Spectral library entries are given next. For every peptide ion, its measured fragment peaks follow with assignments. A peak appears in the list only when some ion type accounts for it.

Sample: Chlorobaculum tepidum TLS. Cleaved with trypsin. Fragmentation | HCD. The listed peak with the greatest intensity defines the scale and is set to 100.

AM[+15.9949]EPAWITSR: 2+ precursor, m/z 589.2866
(219.079 25) [b2+]
(249.091 3) [internal M[+15.9949]E-CO]
(258.123 3) [internal AW]
(259.074 4) [internal M[+15.9949]E-H2O]
(262.151 3) [y2+]
(277.085 6) [internal M[+15.9949]E]
(284.124 13) [b3-CH4SO+]
(348.122 7) [b3+]
(355.176 5) [internal PAW]
(363.199 13) [y3+]
(415.729 7) [y7++]
(476.283 15) [y4+]
(557.288 8) [parent-CH4SO++]
(662.361 11) [y5+]
(702.295 2) [b6+]
(733.400 13) [y6+]
(812.444 3) [y7-H2O+]
(813.427 3) [y7-NH3+]
(830.451 100) [y7+]
(941.482 6) [y8-H2O+]
(959.494 42) [y8+]
ID confidence: very high, 99%

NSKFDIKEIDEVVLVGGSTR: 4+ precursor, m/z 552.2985
(185.165 22) [internal VL-CO]
(202.082 6) [b2+]
(213.160 16) [internal VL]
(214.118 4) [internal VGG]
(245.076 5) [internal DE]
(420.220 14) [y4+]
(477.241 100) [b4+]
(559.279 6) [y6-NH3+]
(576.310 48) [y6+]
(592.271 5) [b5+]
(595.805 9) [b10++]
(660.328 12) [b11++]
(687.352 7) [b6-H2O+]
(689.393 24) [y7+]
(705.356 16) [b6+]
(709.862 24) [b12++]
(759.393 12) [b13++]
(962.491 6) [b8+]
ID confidence: very high, 99%

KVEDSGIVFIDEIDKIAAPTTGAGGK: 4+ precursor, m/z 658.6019
(201.123 13) [internal VE-CO]
(211.144 15) [b2-NH3+]
(229.118 14) [internal VE]
(244.129 16) [y3-NH3+]
(245.077 17) [internal ED]
(261.156 15) [y3+]
(344.684 38) [y8++]
(358.162 17) [internal IDE]
(389.214 19) [y5+]
(490.263 28) [y6+]
(591.311 26) [y7+]
(616.294 28) [b6+]
(670.354 15) [y8-H2O+]
(688.362 100) [y8+]
(729.378 82) [b7+]
(759.399 29) [y9+]
(772.401 28) [y16++]
(828.445 74) [b8+]
(830.437 62) [y10+]
(943.524 16) [y11+]
(975.517 33) [b9+]
(1088.604 15) [b10+]
ID confidence: very high, 99%